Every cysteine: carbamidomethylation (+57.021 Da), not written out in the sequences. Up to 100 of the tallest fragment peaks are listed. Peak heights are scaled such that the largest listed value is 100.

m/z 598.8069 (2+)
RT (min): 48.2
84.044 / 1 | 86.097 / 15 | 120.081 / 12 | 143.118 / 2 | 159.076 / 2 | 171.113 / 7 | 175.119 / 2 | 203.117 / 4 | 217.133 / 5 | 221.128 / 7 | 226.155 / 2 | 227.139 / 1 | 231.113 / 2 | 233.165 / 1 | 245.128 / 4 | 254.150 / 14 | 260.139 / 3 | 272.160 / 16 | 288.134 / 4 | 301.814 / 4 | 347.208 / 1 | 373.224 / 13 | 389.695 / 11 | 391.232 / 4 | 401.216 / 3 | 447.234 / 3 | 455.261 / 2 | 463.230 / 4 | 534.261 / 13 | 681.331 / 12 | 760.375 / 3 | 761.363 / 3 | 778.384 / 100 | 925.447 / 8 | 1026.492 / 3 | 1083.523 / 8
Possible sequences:
  IGTFPFSANSR (99%)
Mods: none; Molecular formula: C54H81N15O16; Theoretical neutral mass: 1195.5986 Da; Mass error: +0.6 ppm; Intensity explained: 81%; Bond coverage: 8 of 10; From protein: Dihydrolipoyl dehydrogenase (SMACR_08297, A0A8S8ZJB7); Protein positions: 414-424; Species: Sordaria macrospora; Precursor neutral mass: 1195.599 Da; Order not shown by the fragments: A8-S10
Annotation: 175.119 y1; 447.234 y4; 534.261 y5; 681.331 y6; 778.384 y7; 389.695 y7++; 925.447 y8; 463.230 y8++; 1026.492 y9; 1083.523 y10; 171.113 b2; 272.160 b3; 245.128 y2-NH3; 760.375 y7-H2O; 761.363 y7-NH3; 254.150 b3-H2O; 401.216 b4-H2O; 143.118 a2; 159.076 internal GT; 86.097 imm L/I; 120.081 imm F

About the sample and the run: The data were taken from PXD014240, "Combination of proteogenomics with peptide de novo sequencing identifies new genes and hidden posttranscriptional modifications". Species sampled: Sordaria macrospora. Experimental condition: strain: R19027 (wild type); genotype: wild type; genome: PRJNA391581; material: mycelium; time: 7 days; medium: BMM liquid medium; method: trypsin digestion, pH 8. enzyme=trypsin.